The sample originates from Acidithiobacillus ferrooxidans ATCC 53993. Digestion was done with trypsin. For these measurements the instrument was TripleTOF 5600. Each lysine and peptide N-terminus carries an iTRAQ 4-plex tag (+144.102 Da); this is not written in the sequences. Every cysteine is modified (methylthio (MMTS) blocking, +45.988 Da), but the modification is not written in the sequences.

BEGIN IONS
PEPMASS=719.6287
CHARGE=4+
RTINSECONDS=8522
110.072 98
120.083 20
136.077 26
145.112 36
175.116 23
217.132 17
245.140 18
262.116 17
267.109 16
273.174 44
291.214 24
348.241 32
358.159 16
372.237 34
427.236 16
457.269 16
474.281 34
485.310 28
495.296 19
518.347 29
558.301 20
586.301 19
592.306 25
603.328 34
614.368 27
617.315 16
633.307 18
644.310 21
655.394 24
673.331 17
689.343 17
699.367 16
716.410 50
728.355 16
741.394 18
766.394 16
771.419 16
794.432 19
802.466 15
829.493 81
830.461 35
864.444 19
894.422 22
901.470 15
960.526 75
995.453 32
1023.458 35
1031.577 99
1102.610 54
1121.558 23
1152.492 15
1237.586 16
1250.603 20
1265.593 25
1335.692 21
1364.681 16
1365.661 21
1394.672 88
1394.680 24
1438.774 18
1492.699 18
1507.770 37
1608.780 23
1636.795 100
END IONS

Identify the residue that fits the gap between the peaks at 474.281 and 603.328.
Observed difference: 129.047. Matching residue: glutamate (E). Residue mass: 129.043.

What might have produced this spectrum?
QVLEHNRDEEIEHAAMILEWLR
Estimated probability: 99%
Lower-ranked matches: nothing close

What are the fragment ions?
{"y(1)": 175.12, "y(3)": 474.28, "y(4)": 603.33, "y(5)": 716.41, "y(6)": 829.49, "y(7)": 960.53, "y(8)": 1031.58, "y(9)": 1102.61, "y(12)^2": 741.39, "b(2)": 372.24, "b(4)": 614.37, "b(10)": 1394.68, "b(11)": 1507.77, "b(12)": 1636.80, "y(4)-17": 586.30, "b(10)-17^2": 689.34, "int. EH": 267.11, "imm(H)": 110.07}

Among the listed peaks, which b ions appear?
b2, b4, b10, b11 and b12.

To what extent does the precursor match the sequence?
The mass error is +10.0 ppm, as the calculated m/z is 719.6215.

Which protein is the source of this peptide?
Ferritin (DN052_14145, A0A2W1KE94), residues 51 to 72.